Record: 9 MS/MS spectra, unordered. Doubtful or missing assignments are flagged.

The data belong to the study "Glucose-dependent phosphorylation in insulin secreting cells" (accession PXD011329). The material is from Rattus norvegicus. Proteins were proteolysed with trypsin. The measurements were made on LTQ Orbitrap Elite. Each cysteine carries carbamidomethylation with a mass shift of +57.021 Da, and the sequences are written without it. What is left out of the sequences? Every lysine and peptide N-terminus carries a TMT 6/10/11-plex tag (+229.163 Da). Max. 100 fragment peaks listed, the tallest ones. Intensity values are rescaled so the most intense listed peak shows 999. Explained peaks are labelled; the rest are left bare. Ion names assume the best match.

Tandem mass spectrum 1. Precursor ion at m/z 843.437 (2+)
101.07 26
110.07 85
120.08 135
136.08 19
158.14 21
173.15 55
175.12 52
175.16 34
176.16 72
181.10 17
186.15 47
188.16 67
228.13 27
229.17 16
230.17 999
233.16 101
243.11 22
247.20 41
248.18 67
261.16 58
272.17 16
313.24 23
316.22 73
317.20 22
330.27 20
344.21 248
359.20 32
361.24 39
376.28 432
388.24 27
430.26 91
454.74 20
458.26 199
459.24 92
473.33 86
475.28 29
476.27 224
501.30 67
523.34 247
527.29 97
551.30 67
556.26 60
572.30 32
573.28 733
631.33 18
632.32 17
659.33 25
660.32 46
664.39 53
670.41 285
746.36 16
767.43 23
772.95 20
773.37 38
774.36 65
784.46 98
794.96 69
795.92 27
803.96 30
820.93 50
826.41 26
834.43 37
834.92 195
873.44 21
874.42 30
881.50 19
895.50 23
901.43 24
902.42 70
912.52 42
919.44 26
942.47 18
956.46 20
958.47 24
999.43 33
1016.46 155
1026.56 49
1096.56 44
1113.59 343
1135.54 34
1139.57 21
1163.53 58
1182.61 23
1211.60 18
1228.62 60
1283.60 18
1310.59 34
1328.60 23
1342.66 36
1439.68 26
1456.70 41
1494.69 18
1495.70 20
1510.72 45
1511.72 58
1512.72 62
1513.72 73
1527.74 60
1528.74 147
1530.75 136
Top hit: unassigned
Precursor neutral mass: 1684.859 Da

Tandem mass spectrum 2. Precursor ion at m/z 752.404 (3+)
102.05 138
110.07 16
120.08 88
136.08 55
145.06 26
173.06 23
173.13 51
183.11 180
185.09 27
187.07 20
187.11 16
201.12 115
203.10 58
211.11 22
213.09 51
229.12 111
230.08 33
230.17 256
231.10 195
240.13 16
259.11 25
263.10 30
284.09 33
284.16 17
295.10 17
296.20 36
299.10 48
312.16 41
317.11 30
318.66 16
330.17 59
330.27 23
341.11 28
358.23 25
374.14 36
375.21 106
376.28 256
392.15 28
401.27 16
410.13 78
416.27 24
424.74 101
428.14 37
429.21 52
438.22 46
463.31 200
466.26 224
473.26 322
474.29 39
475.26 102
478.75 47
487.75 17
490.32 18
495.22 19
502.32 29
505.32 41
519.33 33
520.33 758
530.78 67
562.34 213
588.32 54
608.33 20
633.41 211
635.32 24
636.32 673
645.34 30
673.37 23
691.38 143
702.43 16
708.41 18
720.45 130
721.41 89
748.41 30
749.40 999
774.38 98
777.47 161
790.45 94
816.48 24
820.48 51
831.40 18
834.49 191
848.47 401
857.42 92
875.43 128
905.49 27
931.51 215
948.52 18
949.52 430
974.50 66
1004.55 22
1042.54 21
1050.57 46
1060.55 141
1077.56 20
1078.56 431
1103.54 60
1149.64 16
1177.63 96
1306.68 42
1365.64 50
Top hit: unassigned
Precursor neutral mass: 2254.190 Da

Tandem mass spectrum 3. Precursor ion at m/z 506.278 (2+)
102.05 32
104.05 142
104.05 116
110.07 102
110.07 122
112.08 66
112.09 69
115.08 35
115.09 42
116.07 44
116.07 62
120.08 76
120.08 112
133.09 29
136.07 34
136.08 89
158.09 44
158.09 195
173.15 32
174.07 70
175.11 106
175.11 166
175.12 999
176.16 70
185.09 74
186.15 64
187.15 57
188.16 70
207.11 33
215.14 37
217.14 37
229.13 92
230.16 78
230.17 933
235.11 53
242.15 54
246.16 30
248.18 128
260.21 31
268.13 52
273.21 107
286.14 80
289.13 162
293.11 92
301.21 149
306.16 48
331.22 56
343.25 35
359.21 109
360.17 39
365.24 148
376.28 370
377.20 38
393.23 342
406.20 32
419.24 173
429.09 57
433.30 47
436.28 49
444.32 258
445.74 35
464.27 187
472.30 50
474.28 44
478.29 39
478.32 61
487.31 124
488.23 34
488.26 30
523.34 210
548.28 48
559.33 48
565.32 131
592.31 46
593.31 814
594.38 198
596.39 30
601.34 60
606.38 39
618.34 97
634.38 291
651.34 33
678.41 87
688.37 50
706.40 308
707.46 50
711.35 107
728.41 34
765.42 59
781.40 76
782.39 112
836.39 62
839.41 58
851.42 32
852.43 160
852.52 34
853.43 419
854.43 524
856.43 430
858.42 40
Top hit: unidentified
Precursor neutral mass: 1010.541 Da

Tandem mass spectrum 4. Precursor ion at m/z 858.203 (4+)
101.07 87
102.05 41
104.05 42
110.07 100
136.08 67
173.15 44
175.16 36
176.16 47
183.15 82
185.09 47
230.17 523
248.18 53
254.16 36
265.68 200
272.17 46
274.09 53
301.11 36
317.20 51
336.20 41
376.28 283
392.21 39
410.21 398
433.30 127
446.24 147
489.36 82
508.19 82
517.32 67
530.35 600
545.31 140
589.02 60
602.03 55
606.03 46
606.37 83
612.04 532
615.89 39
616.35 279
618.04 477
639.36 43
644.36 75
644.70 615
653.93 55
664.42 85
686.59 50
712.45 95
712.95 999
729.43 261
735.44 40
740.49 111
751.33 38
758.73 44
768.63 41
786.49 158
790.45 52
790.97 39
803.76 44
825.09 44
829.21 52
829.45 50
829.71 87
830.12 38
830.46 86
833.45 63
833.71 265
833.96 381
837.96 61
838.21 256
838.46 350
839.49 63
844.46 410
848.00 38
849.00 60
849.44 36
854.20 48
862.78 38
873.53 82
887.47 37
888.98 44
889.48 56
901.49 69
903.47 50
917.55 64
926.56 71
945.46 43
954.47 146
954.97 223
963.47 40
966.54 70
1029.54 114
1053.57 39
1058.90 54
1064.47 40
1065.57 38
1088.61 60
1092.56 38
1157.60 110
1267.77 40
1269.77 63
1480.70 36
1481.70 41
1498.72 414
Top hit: no confident match
Precursor neutral mass: 3428.783 Da

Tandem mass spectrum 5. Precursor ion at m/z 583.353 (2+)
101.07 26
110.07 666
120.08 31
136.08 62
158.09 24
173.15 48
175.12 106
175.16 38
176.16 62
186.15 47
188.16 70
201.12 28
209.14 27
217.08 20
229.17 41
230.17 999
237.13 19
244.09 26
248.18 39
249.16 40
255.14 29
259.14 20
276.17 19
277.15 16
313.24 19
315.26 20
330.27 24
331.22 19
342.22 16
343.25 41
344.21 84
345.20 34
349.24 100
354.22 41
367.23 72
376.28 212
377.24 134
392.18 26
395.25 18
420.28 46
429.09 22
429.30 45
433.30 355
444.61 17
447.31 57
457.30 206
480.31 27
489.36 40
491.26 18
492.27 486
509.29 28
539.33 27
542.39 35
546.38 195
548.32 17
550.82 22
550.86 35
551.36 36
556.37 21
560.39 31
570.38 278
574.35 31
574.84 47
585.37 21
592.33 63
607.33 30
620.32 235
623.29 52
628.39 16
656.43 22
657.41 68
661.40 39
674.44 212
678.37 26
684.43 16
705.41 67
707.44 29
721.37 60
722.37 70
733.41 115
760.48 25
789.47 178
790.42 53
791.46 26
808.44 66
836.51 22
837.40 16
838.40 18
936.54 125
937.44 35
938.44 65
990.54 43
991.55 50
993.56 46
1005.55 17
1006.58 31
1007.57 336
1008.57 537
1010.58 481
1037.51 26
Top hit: no confident match
Precursor neutral mass: 1164.691 Da

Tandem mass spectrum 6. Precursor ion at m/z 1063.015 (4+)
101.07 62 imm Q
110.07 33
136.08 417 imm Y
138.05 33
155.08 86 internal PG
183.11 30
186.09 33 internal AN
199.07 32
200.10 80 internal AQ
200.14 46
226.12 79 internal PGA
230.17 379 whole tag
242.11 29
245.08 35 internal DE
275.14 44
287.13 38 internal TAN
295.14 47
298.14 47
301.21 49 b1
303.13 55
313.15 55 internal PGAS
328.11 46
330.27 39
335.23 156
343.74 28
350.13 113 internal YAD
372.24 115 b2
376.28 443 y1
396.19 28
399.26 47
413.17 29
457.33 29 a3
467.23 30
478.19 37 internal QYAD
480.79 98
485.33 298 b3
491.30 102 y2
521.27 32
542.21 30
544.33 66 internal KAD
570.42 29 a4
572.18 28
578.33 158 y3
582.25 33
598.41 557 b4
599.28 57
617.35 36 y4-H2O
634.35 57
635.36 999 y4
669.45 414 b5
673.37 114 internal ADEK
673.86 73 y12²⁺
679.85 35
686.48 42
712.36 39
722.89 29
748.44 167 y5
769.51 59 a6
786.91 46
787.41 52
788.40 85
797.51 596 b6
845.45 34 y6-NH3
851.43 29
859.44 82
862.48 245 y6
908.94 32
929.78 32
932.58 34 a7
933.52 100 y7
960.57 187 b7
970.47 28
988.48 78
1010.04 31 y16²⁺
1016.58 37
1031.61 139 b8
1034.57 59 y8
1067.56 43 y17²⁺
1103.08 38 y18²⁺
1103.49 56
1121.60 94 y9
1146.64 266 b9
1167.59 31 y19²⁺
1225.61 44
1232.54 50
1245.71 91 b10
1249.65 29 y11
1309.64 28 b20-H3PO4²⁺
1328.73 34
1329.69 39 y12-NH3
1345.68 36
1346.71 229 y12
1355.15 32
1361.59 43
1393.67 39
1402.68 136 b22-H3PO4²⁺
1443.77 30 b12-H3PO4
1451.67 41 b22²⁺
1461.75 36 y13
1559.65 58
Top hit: AALLAQYADVT(ph)DEEDEADEKADPGASTANIGSDK via the M+1 peak, very likely
Bonds covered: 26 of 33 | Precursor neutral mass: 4248.031 Da (M+1 peak)

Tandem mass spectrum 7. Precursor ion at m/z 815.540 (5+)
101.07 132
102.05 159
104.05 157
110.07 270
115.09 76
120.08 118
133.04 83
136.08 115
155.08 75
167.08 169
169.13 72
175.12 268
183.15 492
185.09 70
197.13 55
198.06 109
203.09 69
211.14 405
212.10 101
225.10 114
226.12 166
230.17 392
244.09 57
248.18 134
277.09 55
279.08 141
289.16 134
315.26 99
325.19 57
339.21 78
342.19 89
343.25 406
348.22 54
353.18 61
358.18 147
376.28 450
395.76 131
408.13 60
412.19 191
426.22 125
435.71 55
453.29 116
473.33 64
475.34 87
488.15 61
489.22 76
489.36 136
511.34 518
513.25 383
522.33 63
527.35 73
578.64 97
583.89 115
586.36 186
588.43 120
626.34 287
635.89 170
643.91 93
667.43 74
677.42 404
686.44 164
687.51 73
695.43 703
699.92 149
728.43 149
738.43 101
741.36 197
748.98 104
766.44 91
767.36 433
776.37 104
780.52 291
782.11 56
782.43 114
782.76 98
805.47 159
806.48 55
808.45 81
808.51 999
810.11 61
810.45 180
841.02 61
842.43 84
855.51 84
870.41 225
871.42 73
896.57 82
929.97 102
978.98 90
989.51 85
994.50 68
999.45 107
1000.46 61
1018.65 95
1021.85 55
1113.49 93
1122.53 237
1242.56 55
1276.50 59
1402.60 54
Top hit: unassigned
Precursor neutral mass: 4072.664 Da

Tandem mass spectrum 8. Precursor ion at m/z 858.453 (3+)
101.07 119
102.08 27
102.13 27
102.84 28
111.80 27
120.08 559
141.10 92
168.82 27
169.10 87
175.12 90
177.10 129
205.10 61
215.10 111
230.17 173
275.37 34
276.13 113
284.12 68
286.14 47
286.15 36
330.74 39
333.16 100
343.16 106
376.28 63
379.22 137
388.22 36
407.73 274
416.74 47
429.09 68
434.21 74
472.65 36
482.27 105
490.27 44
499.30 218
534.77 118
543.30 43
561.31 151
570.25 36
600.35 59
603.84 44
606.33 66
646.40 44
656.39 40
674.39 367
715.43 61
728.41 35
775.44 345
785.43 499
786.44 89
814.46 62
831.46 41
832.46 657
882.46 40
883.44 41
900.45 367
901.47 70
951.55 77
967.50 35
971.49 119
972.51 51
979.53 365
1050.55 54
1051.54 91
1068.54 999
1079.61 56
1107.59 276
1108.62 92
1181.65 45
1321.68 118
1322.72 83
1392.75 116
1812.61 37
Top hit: unidentified
Precursor neutral mass: 2572.337 Da

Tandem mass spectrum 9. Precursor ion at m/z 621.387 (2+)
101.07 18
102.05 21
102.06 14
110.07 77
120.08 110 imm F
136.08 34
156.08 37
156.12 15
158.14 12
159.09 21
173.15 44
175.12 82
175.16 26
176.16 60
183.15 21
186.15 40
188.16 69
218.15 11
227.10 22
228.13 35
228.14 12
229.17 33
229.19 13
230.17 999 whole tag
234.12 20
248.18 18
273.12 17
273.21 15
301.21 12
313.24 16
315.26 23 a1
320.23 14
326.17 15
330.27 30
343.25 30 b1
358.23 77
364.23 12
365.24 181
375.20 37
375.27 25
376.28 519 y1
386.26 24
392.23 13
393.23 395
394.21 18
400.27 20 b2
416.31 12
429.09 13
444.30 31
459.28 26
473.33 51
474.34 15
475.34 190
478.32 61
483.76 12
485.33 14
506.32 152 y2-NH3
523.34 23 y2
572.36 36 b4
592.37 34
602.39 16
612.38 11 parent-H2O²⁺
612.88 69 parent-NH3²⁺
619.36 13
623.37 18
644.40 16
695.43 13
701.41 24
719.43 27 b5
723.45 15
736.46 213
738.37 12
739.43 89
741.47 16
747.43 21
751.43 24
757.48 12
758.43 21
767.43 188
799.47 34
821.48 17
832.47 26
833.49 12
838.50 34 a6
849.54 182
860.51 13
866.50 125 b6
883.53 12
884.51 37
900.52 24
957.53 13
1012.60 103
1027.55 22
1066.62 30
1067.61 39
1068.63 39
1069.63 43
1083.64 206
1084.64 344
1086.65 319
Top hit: LGATFFK, long shot
Precursor neutral mass: 1240.759 Da